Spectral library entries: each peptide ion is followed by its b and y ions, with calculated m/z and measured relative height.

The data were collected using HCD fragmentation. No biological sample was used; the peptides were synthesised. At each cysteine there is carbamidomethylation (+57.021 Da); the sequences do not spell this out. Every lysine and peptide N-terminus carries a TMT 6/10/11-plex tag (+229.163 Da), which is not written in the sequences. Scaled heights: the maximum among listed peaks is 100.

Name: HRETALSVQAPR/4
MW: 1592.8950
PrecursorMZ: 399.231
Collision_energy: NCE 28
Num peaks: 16
136.59 3 y2++
172.11 1 y3++
175.12 10 y1
236.14 1 y4++
272.17 17 y2
342.20 3 b7+++
343.21 31 y3
377.21 3 b4++
412.73 16 b5++
469.27 31 b6++
471.27 46 y4
512.79 100 b7++
562.32 20 b8++
570.34 3 y5
626.35 5 b9++
1024.57 1 b7

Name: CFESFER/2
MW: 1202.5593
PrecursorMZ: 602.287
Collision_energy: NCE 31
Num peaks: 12
175.12 100 y1
304.16 4 y2
390.20 26 b1
451.23 2 y3
537.27 13 b2
538.26 48 y4
666.31 57 b3
667.30 15 y5
753.34 52 b4
814.37 23 y6
900.41 42 b5
1029.45 65 b6

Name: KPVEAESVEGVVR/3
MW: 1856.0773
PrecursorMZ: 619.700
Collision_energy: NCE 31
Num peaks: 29
175.12 61 y1
274.19 5 y2
294.22 100 b1++
342.74 6 b2++
373.26 1 y3
392.28 27 b3++
430.28 48 y4
456.80 65 b4++
492.32 24 b5++
556.84 48 b6++
559.32 17 y5
587.43 35 b1
600.36 48 b7++
635.84 7 y12++
649.89 23 b8++
658.39 9 y6
714.41 37 b9++
742.92 52 b10++
745.42 26 y7
783.55 1 b3
792.46 18 b11++
841.99 10 b12++
874.46 12 y8
945.50 20 y9
983.63 2 b5
1074.54 13 y10
1112.67 2 b6
1173.61 3 y11
1270.66 34 y12

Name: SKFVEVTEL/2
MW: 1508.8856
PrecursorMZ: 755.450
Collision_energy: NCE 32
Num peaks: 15
132.10 1 y1
261.14 3 y2
317.20 3 b1
362.19 6 y3
460.80 21 b4++
525.32 98 b5++
574.86 85 b6++
625.38 80 b7++
674.46 2 b2
689.90 100 b8++
821.53 2 b3
920.60 3 b4
1049.64 8 b5
1148.71 6 b6
1249.76 2 b7